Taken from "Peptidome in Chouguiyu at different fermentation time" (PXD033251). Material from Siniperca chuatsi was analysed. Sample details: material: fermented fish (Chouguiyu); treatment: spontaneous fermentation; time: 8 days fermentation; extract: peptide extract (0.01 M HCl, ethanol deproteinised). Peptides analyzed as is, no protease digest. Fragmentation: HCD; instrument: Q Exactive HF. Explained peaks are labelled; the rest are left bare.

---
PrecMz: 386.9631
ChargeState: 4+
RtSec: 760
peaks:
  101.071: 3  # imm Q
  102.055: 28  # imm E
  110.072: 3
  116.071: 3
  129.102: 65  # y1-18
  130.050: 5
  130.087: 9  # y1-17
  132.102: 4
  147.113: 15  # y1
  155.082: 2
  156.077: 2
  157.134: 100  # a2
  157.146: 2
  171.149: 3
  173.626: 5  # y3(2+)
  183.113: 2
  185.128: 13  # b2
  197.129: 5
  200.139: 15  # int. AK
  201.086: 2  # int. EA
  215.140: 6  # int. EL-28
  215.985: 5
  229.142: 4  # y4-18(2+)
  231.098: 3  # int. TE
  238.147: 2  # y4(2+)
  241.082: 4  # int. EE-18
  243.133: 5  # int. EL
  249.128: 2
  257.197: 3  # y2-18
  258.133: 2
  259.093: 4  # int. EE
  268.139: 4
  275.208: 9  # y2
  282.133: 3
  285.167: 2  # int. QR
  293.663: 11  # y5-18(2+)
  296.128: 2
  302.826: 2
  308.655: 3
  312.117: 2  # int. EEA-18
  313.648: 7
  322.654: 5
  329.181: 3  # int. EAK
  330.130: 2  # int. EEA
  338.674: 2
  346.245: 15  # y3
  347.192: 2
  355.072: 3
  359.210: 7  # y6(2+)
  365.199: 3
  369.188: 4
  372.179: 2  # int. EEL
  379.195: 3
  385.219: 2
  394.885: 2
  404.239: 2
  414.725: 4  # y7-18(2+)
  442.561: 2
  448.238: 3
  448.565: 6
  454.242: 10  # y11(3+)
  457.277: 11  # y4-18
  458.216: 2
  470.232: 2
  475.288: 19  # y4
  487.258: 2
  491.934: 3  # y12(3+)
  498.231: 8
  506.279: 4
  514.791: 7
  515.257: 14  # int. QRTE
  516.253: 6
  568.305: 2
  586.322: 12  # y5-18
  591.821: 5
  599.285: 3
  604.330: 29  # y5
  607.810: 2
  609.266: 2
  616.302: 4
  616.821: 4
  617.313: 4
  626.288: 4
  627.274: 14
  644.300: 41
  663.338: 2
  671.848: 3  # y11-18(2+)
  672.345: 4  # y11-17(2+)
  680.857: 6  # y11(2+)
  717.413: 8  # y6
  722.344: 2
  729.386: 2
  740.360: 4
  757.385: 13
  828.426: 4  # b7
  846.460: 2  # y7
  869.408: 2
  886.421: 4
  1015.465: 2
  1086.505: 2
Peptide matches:
#1 AIQRTEELEEAKK (99%)
Molecular formula: C65H113N19O24
Calculated mass: 1543.8206 Da
Precursor mass error: +1.7 ppm
Explained intensity: 65%
Bond coverage: 9 of 12
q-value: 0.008
Order taken from the database: Q3-E6